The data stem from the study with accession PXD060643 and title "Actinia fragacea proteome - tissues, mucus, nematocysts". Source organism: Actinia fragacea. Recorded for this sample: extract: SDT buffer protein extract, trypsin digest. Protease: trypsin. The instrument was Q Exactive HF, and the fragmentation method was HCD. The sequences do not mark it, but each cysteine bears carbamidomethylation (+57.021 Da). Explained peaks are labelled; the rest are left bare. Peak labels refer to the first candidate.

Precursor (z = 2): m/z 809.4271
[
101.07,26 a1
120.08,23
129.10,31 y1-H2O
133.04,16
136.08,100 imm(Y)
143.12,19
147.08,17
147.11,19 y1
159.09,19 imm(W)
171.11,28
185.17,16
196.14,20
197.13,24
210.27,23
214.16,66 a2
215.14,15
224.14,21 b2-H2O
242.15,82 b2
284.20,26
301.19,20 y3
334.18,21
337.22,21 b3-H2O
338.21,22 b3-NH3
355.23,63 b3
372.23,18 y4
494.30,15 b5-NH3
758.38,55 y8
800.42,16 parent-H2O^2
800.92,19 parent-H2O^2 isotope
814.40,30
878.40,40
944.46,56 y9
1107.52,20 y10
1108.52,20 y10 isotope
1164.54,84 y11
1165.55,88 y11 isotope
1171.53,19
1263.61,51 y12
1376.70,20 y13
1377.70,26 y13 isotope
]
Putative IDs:
  QLLVGYWGQNSAGPK | secure, 99%
PTMs: none
Molecular formula: C74H112N20O21
Calculated monoisotopic mass: 1616.8311 Da
Bond coverage: 9 of 14
Protein: chitinase (LOC116287430, A0A6P8H3E3)
Precursor neutral mass: 1616.840 Da